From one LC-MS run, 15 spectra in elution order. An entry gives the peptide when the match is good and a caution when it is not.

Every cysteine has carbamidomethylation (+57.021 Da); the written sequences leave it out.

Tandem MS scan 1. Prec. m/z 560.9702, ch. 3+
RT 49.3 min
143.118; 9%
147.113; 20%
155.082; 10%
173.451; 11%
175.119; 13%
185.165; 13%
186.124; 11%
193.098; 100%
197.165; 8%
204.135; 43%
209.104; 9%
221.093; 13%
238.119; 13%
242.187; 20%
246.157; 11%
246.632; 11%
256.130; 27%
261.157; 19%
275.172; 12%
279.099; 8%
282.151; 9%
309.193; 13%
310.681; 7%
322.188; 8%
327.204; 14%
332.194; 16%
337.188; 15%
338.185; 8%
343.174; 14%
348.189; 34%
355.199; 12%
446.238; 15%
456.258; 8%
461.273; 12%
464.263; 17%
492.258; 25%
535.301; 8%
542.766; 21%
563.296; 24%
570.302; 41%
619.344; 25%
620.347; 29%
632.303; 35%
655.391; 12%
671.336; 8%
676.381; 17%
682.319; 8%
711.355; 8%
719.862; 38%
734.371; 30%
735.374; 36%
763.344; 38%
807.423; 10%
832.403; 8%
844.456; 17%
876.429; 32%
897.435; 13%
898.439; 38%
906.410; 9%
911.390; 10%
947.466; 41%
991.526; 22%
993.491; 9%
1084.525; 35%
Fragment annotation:
mz,ion
147.113,y1 +K
204.135,y2 +G
275.172,y3 +A
332.194,y4 +G
446.238,y5 +N
632.303,y7 +GE
763.344,y8 +M
876.429,y9 +L
947.466,y10 +A
1084.525,y11 +H
542.766,y11 2+
671.336,y14 2+ +GTV
719.862,y15 2+ +P
242.187,b2 +LK
186.124,y2-H2O
711.355,y15-NH3 2+
238.119,int PGT-H2O
256.130,int PGT
322.188,int HAL
338.185,int TVH
355.199,int PGTV
492.258,int PGTVH
563.296,int PGTVHA
Shortlist: {"LKPGTVHALMGENGAGK picked at isotope +1": "high, 99%"}
Calculated mass: 1678.8825 Da; Source protein: Galactose/methyl galactoside import ATP-binding protein MglA (mglA, Q8REE1)

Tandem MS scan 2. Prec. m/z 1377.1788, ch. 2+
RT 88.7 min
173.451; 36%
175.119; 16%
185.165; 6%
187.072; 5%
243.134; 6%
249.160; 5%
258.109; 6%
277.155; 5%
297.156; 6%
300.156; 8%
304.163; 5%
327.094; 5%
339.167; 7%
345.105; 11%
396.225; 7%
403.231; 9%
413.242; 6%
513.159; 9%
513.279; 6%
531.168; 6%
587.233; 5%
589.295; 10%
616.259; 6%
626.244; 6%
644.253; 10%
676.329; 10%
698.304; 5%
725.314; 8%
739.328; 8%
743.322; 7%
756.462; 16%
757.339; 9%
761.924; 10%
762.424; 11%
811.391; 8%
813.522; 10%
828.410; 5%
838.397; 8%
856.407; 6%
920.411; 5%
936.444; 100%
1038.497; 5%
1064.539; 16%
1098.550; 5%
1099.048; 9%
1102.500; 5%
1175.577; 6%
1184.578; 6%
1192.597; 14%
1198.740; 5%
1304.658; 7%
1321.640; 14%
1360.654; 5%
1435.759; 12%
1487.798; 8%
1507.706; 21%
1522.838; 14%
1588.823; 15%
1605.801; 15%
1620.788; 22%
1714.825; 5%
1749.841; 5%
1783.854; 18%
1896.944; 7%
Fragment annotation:
mz,ion
175.119,y1 +R
304.163,y2 +E
403.231,y3 +V
589.295,y5 +GE
676.329,y6 +S
936.444,y8 +PY
1064.539,y9 +K
1192.597,y10 +Q
1321.640,y11 +E
1507.706,y13 +EG
1620.788,y14 +L
1783.854,y15 +Y
1896.944,y16 +L
1098.550,y19 2+ +GEL
1184.578,y21 2+ +GD
743.322,b8
856.407,b9 +L
1360.654,y12-H2O
725.314,b8-H2O
838.397,b9-H2O
185.165,a2
828.410,a9
187.072,int GE
243.134,int EL
249.160,int LY-CO
258.109,int EQ
277.155,int LY
300.156,int GEL
345.105,int GN[+0.9840]GD
413.242,int GELL
1099.048,y19 2+ isotope
Shortlist: {"LVGN[+0.9840]GDGELLYLEGEQKPYSGEVER picked at isotope +1": "fairly high, 90%"}
Calculated mass: 2751.3239 Da; Source protein: MORN repeat protein (HMPREF0397_1486, D5RE51)

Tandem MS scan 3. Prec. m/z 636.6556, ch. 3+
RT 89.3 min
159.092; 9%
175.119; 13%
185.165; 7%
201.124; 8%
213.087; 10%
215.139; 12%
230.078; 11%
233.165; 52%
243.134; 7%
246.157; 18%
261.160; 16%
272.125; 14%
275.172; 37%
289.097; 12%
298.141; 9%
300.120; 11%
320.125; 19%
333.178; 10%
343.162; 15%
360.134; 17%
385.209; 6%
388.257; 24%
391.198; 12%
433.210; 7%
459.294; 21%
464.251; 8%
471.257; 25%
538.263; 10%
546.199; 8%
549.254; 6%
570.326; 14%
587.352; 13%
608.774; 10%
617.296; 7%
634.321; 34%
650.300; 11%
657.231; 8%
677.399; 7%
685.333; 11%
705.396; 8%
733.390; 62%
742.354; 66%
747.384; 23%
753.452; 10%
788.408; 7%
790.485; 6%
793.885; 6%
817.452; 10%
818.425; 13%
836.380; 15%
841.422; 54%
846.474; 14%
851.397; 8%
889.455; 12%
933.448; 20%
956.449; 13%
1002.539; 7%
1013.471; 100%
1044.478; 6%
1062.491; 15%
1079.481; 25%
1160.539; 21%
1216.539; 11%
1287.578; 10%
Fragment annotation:
mz,ion
275.172,y3 +GAK
388.257,y4 +I
459.294,y5 +A
587.352,y6 +Q
747.384,y7 +C
818.425,y8 +A
933.448,y9 +D
1062.491,y10 +E
471.257,b4
634.321,b5 +Y
733.390,b6 +V
846.474,b7 +I
201.124,y2-NH3
570.326,y6-NH3
1044.478,y10-H2O
617.296,b5-NH3
705.396,a6
343.162,int N[+0.9840]NL
360.134,int ACQ
391.198,int NLY
Shortlist: {"KN[+0.9840]NLYVIEDACQAIGAK": "low, 60%", "KNN[+0.9840]LYVIEDACQAIGAK": "low, 40%"}
Source protein: DegT/DnrJ/EryC1/StrS aminotransferase family protein (degT, D5RFH1)

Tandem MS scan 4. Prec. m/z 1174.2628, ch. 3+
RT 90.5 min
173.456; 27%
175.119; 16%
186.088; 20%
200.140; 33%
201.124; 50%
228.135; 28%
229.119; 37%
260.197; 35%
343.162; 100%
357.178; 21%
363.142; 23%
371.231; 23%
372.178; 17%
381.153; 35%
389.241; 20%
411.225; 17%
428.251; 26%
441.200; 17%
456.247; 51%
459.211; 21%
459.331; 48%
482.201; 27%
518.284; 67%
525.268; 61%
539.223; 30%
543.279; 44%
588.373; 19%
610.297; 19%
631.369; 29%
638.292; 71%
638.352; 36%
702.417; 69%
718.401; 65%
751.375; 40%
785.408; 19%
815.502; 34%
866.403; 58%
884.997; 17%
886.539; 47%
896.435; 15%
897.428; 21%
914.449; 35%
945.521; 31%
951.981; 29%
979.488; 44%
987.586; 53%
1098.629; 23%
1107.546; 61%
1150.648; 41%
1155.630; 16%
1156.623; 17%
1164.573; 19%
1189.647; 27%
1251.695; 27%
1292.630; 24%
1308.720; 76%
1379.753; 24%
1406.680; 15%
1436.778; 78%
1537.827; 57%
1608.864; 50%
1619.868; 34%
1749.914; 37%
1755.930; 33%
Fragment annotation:
mz,ion
260.197,y2 +IK
459.331,y4 +GK[+14.0157]
588.373,y5 +E
702.417,y6 +N
815.502,y7 +I
886.539,y8 +A
987.586,y9 +T
1150.648,y10 +Y
1251.695,y11 +T
1308.720,y12 +G
1379.753,y13 +A
1436.778,y14 +G
1537.827,y15 +T
1608.864,y16 +A
1755.930,y17 +F
381.153,b3 +NEH
482.201,b4 +T
539.223,b5 +G
638.292,b6 +V
751.375,b7 +I
866.403,b8 +D
979.488,b9 +L
1107.546,b10 +Q
1164.573,b11 +G
363.142,b3-H2O
610.297,a6
186.088,int QG
200.140,int GK[+14.0157]
201.124,int ID-CO
228.135,int IN
229.119,int ID
357.178,int DLQ
371.231,int TGVI
Shortlist: {"NEHTGVIDLQGENSTGIFATGAGTYTAINEGK[+14.0157]IK": "fairly high, 85%", "something else": "very low, 15%"}
Calculated mass: 3519.7482 Da

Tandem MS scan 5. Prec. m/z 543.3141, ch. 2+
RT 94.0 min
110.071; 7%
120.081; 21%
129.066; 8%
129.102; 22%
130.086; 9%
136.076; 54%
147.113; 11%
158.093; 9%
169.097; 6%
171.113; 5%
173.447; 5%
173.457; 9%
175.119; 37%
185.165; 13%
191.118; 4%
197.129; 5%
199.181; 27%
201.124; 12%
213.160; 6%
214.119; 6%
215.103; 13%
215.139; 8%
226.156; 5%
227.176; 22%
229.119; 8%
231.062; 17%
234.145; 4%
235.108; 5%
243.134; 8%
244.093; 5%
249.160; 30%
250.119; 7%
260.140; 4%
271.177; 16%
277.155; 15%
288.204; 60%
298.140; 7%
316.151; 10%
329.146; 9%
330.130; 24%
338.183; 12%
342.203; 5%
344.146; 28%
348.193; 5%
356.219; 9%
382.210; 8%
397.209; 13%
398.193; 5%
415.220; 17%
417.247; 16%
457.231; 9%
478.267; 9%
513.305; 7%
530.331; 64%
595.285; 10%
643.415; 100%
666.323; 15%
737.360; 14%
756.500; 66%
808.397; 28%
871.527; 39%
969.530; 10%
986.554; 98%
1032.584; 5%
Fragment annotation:
mz,ion
175.119,y1 +R
288.204,y2 +L
417.247,y3 +E
530.331,y4 +L
643.415,y5 +I
756.500,y6 +I
871.527,y7 +D
986.554,y8 +N[+0.9840]
215.103,b2 +VN[+0.9840]
330.130,b3 +D
158.093,y1-NH3
271.177,y2-NH3
513.305,y4-NH3
969.530,y8-NH3
199.181,int II-CO
201.124,int DI-CO
215.139,int LE-CO
227.176,int II
229.119,int DI
231.062,int N[+0.9840]D
243.134,int LE
342.203,int DII
344.146,int N[+0.9840]DI
356.219,int ILE
457.231,int N[+0.9840]DII
Shortlist: {"VN[+0.9840]DIILELR": "high, 99%"}
Calculated mass: 1084.6128 Da; Source protein: Nucleotide sugar dehydrogenase (wbtE, D5RFH2)

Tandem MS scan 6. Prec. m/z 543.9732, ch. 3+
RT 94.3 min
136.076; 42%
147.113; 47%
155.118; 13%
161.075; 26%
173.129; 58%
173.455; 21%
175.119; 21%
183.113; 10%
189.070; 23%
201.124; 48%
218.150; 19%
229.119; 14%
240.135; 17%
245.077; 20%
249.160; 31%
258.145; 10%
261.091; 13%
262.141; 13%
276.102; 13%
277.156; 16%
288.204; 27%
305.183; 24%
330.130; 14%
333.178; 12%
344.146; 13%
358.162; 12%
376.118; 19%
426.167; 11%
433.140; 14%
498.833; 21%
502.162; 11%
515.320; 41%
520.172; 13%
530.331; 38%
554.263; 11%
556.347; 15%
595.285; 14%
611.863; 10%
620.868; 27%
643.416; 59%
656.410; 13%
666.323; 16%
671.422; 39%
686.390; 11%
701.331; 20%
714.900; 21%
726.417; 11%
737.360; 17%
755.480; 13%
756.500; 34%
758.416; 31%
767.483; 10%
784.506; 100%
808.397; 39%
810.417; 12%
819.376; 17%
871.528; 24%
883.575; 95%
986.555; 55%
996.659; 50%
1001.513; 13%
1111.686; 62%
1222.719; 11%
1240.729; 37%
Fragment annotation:
mz,ion
147.113,y1 +K
218.150,y2 +A
305.183,y3 +S
515.320,y5 +PL
671.422,y6 +R
784.506,y7 +L
883.575,y8 +V
996.659,y9 +L
498.833,y9 2+
1111.686,y10 +D
556.347,y10 2+
1240.729,y11 +E
620.868,y11 2+
686.390,y12 2+ +M
714.900,y13 2+ +G
758.416,y14 2+ +S
201.124,b2 +LS
258.145,b3 +G
249.160,y5-H2O 2+
767.483,y7-NH3
1222.719,y11-H2O
611.863,y11-H2O 2+
183.113,b2-H2O
240.135,b3-H2O
173.129,a2
161.075,int GM-CO
189.070,int GM
229.119,int DL
245.077,int ED
261.091,int ME
276.102,int SGM
358.162,int EDL
376.118,int MED
433.140,int GMED
Shortlist: {"LSGMEDLVLRPLSAK picked at isotope +1": "high, 99%"}
Calculated mass: 1627.8967 Da; Source protein: Thiamine biosynthesis protein (HMPREF0397_0208, D5RAH3)

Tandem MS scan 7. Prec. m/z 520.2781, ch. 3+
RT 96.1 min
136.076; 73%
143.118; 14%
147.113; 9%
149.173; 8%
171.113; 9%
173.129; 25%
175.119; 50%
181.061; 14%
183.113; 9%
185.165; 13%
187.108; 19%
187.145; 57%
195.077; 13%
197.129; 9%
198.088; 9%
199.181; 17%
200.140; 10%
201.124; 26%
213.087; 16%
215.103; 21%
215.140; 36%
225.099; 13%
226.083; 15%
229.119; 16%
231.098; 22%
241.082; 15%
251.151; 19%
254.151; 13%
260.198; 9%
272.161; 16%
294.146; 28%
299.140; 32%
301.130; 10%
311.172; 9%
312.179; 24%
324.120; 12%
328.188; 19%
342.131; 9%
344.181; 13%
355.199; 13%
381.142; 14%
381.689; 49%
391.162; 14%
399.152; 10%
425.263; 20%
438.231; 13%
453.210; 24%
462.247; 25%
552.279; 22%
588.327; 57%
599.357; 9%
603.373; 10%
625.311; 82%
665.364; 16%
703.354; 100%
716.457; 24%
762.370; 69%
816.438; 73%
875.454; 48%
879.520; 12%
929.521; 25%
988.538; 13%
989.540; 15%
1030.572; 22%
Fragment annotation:
mz,ion
175.119,y1 +R
462.247,y3 +TW
625.311,y4 +Y
762.370,y5 +H
381.689,y5 2+
875.454,y6 +L
438.231,y6 2+
988.538,y7 +I
225.099,b2-H2O
226.083,b2-NH3
453.210,b4-H2O
552.279,b5-H2O
665.364,b6-H2O
328.188,int IDV
136.076,immonium Y
989.540,y7 isotope
Shortlist: {"QNIDVILHYTWR picked at isotope +1": "high, 99%"}
Calculated mass: 1556.8100 Da; Source protein: Fusobacterium outer membrane protein family (HMPREF0397_1154, D5RD69)

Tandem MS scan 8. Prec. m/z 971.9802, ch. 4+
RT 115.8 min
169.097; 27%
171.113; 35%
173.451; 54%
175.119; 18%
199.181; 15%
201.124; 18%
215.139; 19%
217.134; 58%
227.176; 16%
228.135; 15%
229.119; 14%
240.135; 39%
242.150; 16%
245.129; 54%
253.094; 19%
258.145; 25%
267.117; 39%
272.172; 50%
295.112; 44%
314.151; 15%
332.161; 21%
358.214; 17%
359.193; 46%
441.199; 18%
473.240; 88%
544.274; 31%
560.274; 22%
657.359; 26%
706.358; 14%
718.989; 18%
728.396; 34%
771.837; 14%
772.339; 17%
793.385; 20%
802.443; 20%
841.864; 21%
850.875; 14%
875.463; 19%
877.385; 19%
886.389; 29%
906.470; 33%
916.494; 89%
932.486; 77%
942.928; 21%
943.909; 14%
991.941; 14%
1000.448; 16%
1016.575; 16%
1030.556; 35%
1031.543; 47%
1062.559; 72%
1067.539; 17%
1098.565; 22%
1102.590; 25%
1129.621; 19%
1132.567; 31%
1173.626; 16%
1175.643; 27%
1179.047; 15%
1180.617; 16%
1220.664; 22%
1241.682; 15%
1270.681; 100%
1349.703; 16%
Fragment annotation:
mz,ion
359.193,y3 +PDK
473.240,y4 +N
544.274,y5 +A
657.359,y6 +I
728.396,y7 +A
875.463,y8 +F
932.486,y9 +G
1102.590,y11 +AV
1173.626,y12 +A
1270.681,y13 +P
171.113,b2 +GL
258.145,b3 +S
1030.556,y22-H2O 2+
240.135,b3-H2O
228.135,int AVG
242.150,int AAV
314.151,int SPF-H2O
332.161,int SPF
358.214,int PFL
Shortlist: {"GLSPFLDPNESSYDHFISGHAGTALPAAVGFAIANPDK picked at isotope +1": "fairly high, 85%", "something else": "very low, 15%"}
Calculated mass: 3882.8853 Da; Source protein: 1-deoxy-D-xylulose-5-phosphate synthase (dxs, Q8R639)

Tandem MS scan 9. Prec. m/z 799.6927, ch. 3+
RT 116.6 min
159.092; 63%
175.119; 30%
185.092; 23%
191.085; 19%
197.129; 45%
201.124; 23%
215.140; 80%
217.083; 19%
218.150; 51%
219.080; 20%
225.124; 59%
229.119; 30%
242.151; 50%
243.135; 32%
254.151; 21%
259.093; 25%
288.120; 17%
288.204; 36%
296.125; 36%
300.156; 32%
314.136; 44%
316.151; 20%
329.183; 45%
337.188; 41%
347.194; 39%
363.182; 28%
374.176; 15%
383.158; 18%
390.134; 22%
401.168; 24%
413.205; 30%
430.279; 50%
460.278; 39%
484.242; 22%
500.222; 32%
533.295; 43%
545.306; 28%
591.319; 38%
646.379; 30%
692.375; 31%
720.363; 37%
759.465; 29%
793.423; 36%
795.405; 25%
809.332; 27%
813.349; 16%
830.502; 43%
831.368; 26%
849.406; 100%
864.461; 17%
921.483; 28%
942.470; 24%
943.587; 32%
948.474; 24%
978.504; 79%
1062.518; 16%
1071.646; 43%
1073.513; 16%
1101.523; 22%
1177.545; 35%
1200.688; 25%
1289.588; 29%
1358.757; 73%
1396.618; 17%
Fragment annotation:
mz,ion
218.150,y2 +AK
347.194,y3 +E
460.278,y4 +L
591.319,y5 +M
720.363,y6 +E
849.406,y7 +E
948.474,y8 +V
1062.518,y9 +N
1177.545,y10 +D
243.135,b2 +EL
300.156,b3 +G
201.124,y2-NH3
329.183,y3-H2O
225.124,b2-H2O
500.222,b5-H2O
813.349,b8-H2O
215.140,a2
296.125,int PSE-H2O
314.136,int PSE
316.151,int SEV
374.176,int EML
390.134,int EEM
401.168,int SPSE
413.205,int PSEV
484.242,int PSEVA
Shortlist: {"ELGMSPSEVASMDNVEEMLEAK picked at isotope +1": "high, 99%"}
Calculated mass: 2395.0593 Da; Source protein: Uncharacterized protein (HMPREF0397_2094, D5RFV9)

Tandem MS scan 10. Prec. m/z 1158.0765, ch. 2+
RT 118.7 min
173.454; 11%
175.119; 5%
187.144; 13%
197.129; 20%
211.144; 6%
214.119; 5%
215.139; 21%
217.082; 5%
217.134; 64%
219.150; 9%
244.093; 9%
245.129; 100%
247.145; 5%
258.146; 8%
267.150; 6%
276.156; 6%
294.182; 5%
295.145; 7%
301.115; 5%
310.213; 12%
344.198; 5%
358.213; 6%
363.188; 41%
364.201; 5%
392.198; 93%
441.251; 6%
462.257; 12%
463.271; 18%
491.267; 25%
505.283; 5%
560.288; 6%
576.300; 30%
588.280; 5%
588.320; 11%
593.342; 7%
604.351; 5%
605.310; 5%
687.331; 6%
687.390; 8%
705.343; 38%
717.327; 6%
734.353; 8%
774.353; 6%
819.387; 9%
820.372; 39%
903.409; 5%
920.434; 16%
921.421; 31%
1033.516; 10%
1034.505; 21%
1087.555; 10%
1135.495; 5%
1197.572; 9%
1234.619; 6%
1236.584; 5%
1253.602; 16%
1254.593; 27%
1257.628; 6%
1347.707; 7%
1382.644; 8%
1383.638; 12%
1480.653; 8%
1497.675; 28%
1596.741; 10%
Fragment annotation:
mz,ion
276.156,y2 +EK
363.188,y3 +S
462.257,y4 +V
576.300,y5 +N
705.343,y6 +E
820.372,y7 +N[+0.9840]
921.421,y8 +T
1034.505,y9 +L
1197.572,y10 +Y
1254.593,y11 +G
1383.638,y12 +E
1497.675,y13 +N
1596.741,y14 +V
215.139,b2 +LT
258.146,y2-H2O
687.331,y6-H2O
903.409,y8-H2O
1236.584,y11-H2O
1480.653,y13-NH3
197.129,b2-H2O
310.213,b3-H2O
187.144,a2
211.144,int IP
214.119,int VN
217.082,int TN[+0.9840]
217.134,int PF-CO
219.150,int FV-CO
244.093,int NE
245.129,int PF
247.145,int FV
267.150,int FF-CO
295.145,int FF
301.115,int NEG
358.213,int IPF
392.198,int PFF
491.267,int PFFV
505.283,int IPFF
605.310,int PFFVN
734.353,int PFFVNE
Shortlist: {"LTIPFFVNEGYLTN[+0.9840]ENVSEK": "fairly high, 95%"}
Calculated mass: 2314.1369 Da; Source protein: Glutamate--tRNA ligase (gltX, Q8RDZ8)

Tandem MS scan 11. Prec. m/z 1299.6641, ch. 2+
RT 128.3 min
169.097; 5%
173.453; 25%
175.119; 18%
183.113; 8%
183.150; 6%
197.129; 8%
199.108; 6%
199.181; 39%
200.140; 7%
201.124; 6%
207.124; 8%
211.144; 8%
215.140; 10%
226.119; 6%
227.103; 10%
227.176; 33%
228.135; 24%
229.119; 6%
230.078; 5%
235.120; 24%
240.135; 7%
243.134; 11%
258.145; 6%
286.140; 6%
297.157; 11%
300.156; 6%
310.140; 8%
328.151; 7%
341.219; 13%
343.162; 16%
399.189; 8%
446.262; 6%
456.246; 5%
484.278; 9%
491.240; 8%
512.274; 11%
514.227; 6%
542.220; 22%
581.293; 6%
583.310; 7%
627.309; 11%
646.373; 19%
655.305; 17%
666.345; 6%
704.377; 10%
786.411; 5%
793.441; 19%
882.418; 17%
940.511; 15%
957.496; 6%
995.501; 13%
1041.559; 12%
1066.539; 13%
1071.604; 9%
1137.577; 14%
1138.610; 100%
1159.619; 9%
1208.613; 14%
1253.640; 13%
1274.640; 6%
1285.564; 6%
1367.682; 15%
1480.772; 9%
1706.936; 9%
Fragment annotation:
mz,ion
175.119,y1 +R
704.377,y6
1159.619,y10
1274.640,y11 +N[+0.9840]
243.134,b2 +EL
215.140,a2
Shortlist: {"ELAEKYEVITFN[+0.9840]NLLDAIDMVR picked at isotope +1": "low, 45%", "SFTKEYGLIVDYM[+15.9949]AEIFRELR picked at isotope +2": "very low, 5%", "something else": "low, 50%"}

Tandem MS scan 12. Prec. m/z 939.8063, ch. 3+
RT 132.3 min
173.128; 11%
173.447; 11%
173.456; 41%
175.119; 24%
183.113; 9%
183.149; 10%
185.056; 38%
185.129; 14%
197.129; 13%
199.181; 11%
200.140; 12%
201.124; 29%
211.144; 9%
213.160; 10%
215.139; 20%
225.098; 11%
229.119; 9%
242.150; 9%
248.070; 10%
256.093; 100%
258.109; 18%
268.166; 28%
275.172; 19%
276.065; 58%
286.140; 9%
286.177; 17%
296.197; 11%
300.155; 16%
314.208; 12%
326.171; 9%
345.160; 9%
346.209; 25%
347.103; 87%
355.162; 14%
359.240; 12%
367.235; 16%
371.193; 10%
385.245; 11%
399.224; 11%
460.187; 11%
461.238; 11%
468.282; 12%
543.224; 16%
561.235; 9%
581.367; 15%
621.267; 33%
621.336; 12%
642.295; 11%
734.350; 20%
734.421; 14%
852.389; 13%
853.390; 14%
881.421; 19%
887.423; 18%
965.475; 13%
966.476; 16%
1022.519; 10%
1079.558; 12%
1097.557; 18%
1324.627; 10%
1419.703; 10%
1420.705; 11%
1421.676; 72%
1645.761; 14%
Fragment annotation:
mz,ion
275.172,y3 +GAK
346.209,y4 +A
461.238,y5 +D
621.267,y6 +C
734.350,y7 +I
881.421,y8 +F
1324.627,y12
1421.676,y13 +P
1645.761,y15 +SH
1022.519,y19 2+
276.065,b2 +DC
347.103,b3 +A
460.187,b4 +L
561.235,b5 +T
200.140,y2-H2O
201.124,y2-NH3
543.224,b5-H2O
642.295,b6-H2O
248.070,a2
268.166,int ALT-H2O
286.177,int ALT
296.197,int LTV-H2O
314.208,int LTV
345.160,int CAL
385.245,int ALTV
Shortlist: {"DCALTVLATIISHPSENLFICDAGAK picked at isotope +1": "high, 99%"}
Calculated mass: 2815.3885 Da; Source protein: Alanine racemase domain protein (HMPREF0397_0197, D5RAG2)

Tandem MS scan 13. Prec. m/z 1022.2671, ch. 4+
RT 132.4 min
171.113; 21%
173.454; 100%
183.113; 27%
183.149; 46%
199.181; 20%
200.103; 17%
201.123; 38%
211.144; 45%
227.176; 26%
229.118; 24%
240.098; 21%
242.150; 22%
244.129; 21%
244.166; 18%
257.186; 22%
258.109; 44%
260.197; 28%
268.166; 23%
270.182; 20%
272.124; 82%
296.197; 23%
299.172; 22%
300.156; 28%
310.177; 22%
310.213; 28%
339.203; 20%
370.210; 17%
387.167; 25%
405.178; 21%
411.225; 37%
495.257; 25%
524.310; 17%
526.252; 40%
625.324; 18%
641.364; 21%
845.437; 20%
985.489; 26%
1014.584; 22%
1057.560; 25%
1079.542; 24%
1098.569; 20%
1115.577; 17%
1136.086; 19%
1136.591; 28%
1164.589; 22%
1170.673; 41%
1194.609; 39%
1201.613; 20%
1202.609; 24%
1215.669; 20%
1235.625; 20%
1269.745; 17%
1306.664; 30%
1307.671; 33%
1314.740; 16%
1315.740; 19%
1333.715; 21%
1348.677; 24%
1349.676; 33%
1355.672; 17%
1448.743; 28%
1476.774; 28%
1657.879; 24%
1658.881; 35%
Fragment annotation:
mz,ion
310.177,y2 +YK
411.225,y3 +T
524.310,y4 +I
845.437,y7 +SAY
1079.542,y20 2+
1136.086,y21 2+ +L
270.182,b3 +VGL
985.489,b10
1098.569,b11 +L
1355.672,b14 +GAE
1136.591,y21 2+ isotope
Shortlist: {"VGLADDVSEVLGAEVTCVLIGERPGLATAESMSAYITYK picked at isotope +1": "fairly high, 90%"}
Calculated mass: 4084.0384 Da; Source protein: Ethanolamine ammonia-lyase small subunit (eutC, Q8RH35)

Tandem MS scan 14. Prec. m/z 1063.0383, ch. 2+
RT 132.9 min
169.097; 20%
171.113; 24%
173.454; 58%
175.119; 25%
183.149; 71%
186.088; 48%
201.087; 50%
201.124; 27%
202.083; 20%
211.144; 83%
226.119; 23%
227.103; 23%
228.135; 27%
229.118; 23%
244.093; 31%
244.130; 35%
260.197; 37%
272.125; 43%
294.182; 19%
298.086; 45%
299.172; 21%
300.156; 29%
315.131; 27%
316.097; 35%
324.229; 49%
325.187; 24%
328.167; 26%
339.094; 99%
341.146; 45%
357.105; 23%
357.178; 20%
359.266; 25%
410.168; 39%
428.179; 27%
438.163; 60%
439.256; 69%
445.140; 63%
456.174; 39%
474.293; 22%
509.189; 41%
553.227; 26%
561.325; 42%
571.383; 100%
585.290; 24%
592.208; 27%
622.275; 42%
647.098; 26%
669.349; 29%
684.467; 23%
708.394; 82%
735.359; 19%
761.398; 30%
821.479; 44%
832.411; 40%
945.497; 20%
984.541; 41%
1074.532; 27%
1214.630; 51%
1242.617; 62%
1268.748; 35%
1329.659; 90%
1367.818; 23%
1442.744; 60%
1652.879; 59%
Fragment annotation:
mz,ion
260.197,y2 +LK
359.266,y3 +V
474.293,y4 +D
561.325,y5 +S
708.394,y6 +F
821.479,y7 +I
984.541,y8 +Y
1214.630,y10 +TE
1329.659,y11 +D
1442.744,y12 +L
1652.879,y14 +PL
272.125,b3 +N[+0.9840]GV
341.146,b4-H2O
456.174,b5-NH3
553.227,b6-NH3
244.130,a3
324.229,int PLL
325.187,int NPL
439.256,int PLLD
509.189,int DTEY
669.349,int PLLDTE
Shortlist: {"N[+0.9840]GVSNPLLDTEYIFSDVLK": "fairly high, 90%"}
Calculated mass: 2124.0627 Da; Source protein: Release factor glutamine methyltransferase (prmC, D5RBT7)

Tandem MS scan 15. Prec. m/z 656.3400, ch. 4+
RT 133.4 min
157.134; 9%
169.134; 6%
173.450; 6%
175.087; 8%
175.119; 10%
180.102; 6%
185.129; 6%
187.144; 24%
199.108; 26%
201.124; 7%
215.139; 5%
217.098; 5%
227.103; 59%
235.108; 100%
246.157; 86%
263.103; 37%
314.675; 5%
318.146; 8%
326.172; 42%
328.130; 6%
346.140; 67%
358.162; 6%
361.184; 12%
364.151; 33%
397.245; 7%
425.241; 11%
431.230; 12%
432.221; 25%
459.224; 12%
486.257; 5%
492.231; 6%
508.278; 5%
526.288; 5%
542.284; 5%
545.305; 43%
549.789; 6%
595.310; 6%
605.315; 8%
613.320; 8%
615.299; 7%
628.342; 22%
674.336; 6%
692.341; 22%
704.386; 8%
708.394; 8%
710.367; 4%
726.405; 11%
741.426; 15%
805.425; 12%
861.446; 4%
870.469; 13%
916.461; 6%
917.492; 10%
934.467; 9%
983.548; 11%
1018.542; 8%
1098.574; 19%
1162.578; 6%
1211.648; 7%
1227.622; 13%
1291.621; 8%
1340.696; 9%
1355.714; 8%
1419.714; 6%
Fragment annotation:
mz,ion
175.119,y1 +R
246.157,y2 +A
361.184,y3 +D
432.221,y4 +A
545.305,y5 +L
692.341,y6 +M[+15.9949]
805.425,y7 +L
934.467,y8 +E
1162.578,y10 +DI
1291.621,y11 +E
1419.714,y12 +K
710.367,y12 2+
263.103,b2 +DF
364.151,b3 +T
628.342,y6-CH4SO
674.336,y6-H2O
741.426,y7-CH4SO
870.469,y8-CH4SO
916.461,y8-H2O
983.548,y9-CH4SO
1098.574,y10-CH4SO
1227.622,y11-CH4SO
1355.714,y12-CH4SO
346.140,b3-H2O
459.224,b4-H2O
235.108,a2
157.134,int LA-CO
185.129,int LA
187.144,int TI-CO
199.108,int PE-CO
201.124,int VT
215.139,int TI
227.103,int PE
326.172,int PEV
358.162,int EDI
425.241,int PEVV
486.257,int IKED
526.288,int PEVVT
613.320,int PEVVTS
Shortlist: {"DFTIPEVVTSIKEDIELM[+15.9949]LADAR picked at isotope +1": "high, 99%"}
Calculated mass: 2620.3306 Da; Source protein: Ferritin-like protein (HMPREF0397_0956, D5RCM1)

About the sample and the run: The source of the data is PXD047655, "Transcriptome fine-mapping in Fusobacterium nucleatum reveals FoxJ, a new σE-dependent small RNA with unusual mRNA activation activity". The sample material stems from Fusobacterium nucleatum subsp. nucleatum ATCC 23726. Proteolytic enzyme: trypsin. Mass spectrometer: Orbitrap Fusion. Fragmentation method: HCD.